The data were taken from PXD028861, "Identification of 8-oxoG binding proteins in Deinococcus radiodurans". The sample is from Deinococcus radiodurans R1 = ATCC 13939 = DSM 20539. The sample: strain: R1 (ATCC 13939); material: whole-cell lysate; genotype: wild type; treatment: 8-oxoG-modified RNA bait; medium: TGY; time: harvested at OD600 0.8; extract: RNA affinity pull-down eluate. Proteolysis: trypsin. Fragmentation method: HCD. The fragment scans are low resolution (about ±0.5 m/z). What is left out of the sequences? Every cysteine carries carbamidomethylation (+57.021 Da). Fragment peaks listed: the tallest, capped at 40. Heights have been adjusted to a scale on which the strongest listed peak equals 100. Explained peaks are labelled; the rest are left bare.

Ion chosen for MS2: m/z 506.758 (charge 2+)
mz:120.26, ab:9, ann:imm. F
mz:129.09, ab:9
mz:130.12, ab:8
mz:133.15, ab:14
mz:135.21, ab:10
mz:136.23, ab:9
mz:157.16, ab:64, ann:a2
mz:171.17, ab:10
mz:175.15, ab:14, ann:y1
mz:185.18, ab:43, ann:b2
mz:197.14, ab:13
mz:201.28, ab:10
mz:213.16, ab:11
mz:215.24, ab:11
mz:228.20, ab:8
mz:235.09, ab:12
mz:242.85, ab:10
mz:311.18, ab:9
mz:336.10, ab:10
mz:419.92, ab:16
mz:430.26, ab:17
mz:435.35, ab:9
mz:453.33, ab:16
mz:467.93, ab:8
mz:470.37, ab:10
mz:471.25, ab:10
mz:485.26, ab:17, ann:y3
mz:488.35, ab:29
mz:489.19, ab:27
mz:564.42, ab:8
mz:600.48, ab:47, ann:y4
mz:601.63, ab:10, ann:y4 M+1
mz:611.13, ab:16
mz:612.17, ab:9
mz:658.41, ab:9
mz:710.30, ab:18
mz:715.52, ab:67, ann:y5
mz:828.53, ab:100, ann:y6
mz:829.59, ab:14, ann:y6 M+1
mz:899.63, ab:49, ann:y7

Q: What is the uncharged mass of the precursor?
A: That works out to 1011.501 Da: (m/z − 1.00728) × 2.

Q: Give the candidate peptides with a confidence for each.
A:
1. LALDDFYR (prob. 99%)

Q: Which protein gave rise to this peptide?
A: Oxidoreductase (DR_A0232, Q9RYS6), residues 188 to 195.

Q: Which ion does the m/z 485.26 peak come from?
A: It is y3 at m/z 485.26: the last 3 residues (FYR), charge 1+.

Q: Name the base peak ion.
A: Identity of m/z 828.53: y6 - the last 6 residues (LDDFYR), charge 1+.

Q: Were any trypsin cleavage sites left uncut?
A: None.